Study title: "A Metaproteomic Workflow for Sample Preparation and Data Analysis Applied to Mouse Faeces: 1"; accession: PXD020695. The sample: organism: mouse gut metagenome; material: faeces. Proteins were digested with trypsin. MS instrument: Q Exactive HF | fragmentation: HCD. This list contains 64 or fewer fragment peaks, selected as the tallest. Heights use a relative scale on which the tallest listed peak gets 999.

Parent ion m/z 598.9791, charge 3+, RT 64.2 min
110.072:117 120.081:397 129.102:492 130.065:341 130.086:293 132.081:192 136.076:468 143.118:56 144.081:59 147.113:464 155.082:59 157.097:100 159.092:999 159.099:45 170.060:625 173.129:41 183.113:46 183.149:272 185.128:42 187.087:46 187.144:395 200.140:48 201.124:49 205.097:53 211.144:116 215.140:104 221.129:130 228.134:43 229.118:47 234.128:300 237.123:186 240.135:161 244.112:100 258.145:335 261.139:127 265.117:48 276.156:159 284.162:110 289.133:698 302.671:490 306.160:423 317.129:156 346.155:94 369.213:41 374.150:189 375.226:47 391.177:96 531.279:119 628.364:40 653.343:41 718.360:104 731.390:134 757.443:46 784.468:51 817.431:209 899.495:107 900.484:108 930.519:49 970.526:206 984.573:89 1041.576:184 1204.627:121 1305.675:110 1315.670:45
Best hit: WFGVTYAADRPGVVEK
How sure: high, 99%
PTMs: none
Error: +3.0 ppm
Cleavages seen: 12 of 15
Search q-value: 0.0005
Measured neutral mass: 1793.915 Da
Order not fixed by the main ion series: W1-F2, P11-V13
Ion assignments:
147.113 y1
276.156 y2
375.226 y3
628.364 y6
784.468 y7
899.495 y8
970.526 y9
1041.576 y10
1204.627 y11
1305.675 y12
653.343 y12²⁺
731.390 y14²⁺
391.177 b3
129.102 y1-H2O
130.086 y1-NH3
258.145 y2-H2O
306.160 a2
155.082 int PG
157.097 int GV
173.129 int VT-CO
183.113 int VT-H2O
201.124 int VT
205.097 int FG
229.118 int VE
237.123 int TY-CO
265.117 int TY
120.081 imm F
136.076 imm Y
159.092 imm W